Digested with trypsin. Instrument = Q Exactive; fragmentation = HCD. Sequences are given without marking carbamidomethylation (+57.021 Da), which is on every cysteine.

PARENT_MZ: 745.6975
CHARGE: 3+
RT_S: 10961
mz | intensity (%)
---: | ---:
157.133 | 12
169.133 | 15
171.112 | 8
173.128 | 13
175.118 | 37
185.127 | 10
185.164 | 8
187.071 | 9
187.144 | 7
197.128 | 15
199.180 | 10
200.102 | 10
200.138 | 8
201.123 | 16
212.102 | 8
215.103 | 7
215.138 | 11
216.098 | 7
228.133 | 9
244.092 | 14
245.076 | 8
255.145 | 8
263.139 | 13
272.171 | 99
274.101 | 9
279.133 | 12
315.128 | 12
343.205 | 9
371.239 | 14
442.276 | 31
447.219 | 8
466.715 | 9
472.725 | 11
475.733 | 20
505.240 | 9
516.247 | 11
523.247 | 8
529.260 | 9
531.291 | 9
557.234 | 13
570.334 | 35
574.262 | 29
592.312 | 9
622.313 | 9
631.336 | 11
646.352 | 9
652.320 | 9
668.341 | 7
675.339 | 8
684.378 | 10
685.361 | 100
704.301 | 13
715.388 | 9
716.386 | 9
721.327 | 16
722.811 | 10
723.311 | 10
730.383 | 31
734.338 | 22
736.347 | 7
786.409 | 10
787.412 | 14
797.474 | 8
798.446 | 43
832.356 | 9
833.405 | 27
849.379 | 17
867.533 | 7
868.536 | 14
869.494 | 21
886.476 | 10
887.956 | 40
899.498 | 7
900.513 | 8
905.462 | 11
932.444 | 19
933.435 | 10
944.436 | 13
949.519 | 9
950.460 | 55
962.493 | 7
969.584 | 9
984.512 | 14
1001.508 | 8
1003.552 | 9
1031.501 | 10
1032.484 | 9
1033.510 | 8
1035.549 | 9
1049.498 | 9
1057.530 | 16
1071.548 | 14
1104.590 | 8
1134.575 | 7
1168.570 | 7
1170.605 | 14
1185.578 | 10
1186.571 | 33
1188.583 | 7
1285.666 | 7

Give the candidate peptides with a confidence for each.
AAGM(+15.99)NLFQTVDSDALN(+0.98)QAVPR (prob. 99%)

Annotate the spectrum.
| m/z | ion |
|---|---|
| 157.13 | internal AL-CO |
| 169.13 | internal VP-CO |
| 171.11 | internal AV |
| 173.13 | internal TV-CO |
| 175.12 | y1 |
| 185.13 | internal AL |
| 187.07 | internal DA |
| 197.13 | internal VP |
| 200.10 | b3 |
| 200.14 | internal NL-CO |
| 201.12 | internal TV |
| 215.10 | internal VD |
| 216.10 | internal N(+0.98)Q-CO |
| 228.13 | internal NL |
| 244.09 | internal N(+0.98)Q |
| 255.15 | y2-NH3 |
| 272.17 | y2 |
| 274.10 | internal SDA |
| 315.13 | internal N(+0.98)QA |
| 371.24 | y3 |
| 442.28 | y4 |
| 557.23 | b6-NH3 |
| 570.33 | y5 |
| 574.26 | b6 |
| 668.34 | y6-NH3 |
| 685.36 | y6 |
| 704.30 | b7-NH3 |
| 721.33 | b7 |
| 798.45 | y7 |
| 832.36 | b8-NH3 |
| 849.38 | b8 |
| 869.49 | y8 |
| 887.96 | y16++ |
| 984.51 | y9 |
| 1031.50 | b10-H2O |
| 1032.48 | b10-NH3 |
| 1049.50 | b10 |
| 1071.55 | y10 |
| 1168.57 | y11-H2O |
| 1186.57 | y11 |